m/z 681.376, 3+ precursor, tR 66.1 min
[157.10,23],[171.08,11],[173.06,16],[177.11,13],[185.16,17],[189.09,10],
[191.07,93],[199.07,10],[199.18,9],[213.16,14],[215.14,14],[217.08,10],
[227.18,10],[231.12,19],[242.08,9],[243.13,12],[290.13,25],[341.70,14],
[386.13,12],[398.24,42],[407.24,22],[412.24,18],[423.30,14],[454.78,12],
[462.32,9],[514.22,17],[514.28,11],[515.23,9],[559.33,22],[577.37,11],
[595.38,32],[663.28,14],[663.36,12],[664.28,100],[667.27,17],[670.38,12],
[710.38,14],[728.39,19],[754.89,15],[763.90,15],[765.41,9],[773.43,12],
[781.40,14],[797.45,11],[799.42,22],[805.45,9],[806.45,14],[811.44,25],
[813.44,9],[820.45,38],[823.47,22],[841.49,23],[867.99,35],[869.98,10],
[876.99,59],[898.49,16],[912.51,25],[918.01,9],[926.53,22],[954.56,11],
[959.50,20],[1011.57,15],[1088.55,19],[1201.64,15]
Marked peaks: 191.07 = y2 +GD | 290.13 = y3 +V | 773.43 = y7 | 959.50 = y9 +EG | 1088.55 = y10 +E | 1201.64 = y11 +L | 728.39 = b6 | 841.49 = b7 +I | 954.56 = b8 +L | 763.90 = b13++ | 820.45 = b14++ +I | 876.99 = b15++ +L | 926.53 = b16++ +V | 173.06 = y2-H2O | 813.44 = y8-NH3 | 710.38 = b6-H2O | 823.47 = b7-H2O | 412.24 = b7-H2O++ | 754.89 = b13-H2O++ | 811.44 = b14-H2O++ | 867.99 = b15-H2O++ | 918.01 = b16-NH3++ | 217.08 = a2 | 157.10 = int VG | 185.16 = int LV-CO | 199.18 = int II-CO | 213.16 = int LV | 215.14 = int LE-CO | 227.18 = int II | 243.13 = int LE
Proposed peptide: EDKKNIILEEGKEILVGD (prob. 0.90)
Mods: none; Monoisotopic mass: 2041.0943 Da; Cleavages seen: 9 of 17; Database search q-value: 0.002; Protein match: Cofilin-1 (CFL1, P23528); Species: Homo sapiens; Order not fixed by the main ion series: E1-I6, E10-G11, K12-E13, G17-D18

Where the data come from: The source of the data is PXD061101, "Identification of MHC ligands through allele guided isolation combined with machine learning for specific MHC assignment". The sample was taken from Homo sapiens. W6/32 immunoprecipitation of MHC class I from CHAPS lysates, TFA elution, split onto C18 Sep-Pak with 5/20/35/50% ACN or sequential elution, C18 desalting; nanoLC (EASY-nLC 1200, C18-AQ, 44 min) on Orbitrap Exploris 480 / Q Exactive, DDA. Sample details: strain: LP-1; material: cell line MHC class I immunopeptides; extract: 50% acetonitrile C18 elution. There was no protease digestion in this experiment. The spectra were recorded with HCD fragmentation.